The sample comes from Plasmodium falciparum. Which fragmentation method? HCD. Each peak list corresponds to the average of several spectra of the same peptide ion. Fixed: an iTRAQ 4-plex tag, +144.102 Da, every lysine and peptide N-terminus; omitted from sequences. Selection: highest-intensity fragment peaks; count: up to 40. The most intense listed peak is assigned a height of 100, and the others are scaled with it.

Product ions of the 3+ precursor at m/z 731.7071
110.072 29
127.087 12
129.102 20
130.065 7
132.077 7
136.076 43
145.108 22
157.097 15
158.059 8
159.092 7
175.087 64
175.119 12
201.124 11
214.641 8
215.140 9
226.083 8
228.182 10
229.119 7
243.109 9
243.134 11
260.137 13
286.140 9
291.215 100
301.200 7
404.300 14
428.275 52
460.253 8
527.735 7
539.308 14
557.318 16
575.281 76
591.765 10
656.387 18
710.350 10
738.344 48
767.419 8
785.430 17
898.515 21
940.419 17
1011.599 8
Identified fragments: y1 at 291.215, b4 at 575.281, y2 at 428.275, b5 at 738.344, imm Y at 136.076, imm H at 110.072, whole tag at 145.108, y6 at 898.515, y4 at 656.387, y5 at 785.430, b6 at 940.419, y3 at 557.318, y3-H2O at 539.308, b1 at 260.137, int(LE) at 243.134, int(LS) at 201.124, a5 at 710.350, int(NQ) at 243.109, int(LE-CO) at 215.140, y5-H2O at 767.419, y7 at 1011.599, y2^2 at 214.641, b3 at 460.253, imm W at 159.092, int(EV) at 229.119
Interpretation: DLSDYW[+15.9949]NQLLEVEHK
Confidence in the match: confident, 99%
Elemental formula: C93[13C]6H149N23[15N]2O31 | Calculated mass: 2192.0993 Da | Cleavages seen: 12 of 14 | Order taken from the database: L2-S3, N7-Q8